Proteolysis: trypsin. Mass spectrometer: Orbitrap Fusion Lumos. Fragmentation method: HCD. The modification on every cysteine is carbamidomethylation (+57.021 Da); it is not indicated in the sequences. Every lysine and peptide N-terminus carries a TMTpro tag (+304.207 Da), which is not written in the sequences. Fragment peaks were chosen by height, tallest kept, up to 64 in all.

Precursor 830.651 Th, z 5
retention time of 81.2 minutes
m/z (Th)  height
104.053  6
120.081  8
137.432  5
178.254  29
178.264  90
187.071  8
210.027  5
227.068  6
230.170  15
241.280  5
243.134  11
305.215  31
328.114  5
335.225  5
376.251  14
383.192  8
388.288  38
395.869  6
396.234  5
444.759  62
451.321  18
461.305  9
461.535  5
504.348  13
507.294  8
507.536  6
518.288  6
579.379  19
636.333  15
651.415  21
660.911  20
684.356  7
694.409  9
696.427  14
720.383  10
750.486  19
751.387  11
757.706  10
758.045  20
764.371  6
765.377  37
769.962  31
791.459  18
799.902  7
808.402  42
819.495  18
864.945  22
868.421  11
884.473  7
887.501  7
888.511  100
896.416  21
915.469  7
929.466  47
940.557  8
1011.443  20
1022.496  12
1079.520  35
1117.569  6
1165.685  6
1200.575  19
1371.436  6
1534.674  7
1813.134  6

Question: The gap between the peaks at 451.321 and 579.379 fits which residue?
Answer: Peak-to-peak difference 128.058; matches glutamine (Q), residue mass 128.059.

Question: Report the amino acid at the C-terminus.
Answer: It is lysine (K).

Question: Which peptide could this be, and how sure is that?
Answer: AMEEMNGKDLEGENIEIVFAKPPDQK
Certainty: confident
Alternative assignments: none in contention

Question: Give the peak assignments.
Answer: 451.321 is y1, 579.379 is y2, 694.409 is y3, 791.459 is y4, 396.234 is y4 2+, 888.511 is y5, 444.759 is y5 2+, 660.911 is y6 2+, 696.427 is y7 2+, 769.962 is y8 2+, 819.495 is y9 2+, 940.557 is y11 2+, 376.251 is b1, 507.294 is b2, 636.333 is b3, 765.377 is b4, 896.416 is b5, 868.421 is a5, 651.415 is FAK internal, 750.486 is VFAK internal, 104.053 is imm(M), 120.081 is imm(F), 305.215 is cleaved tag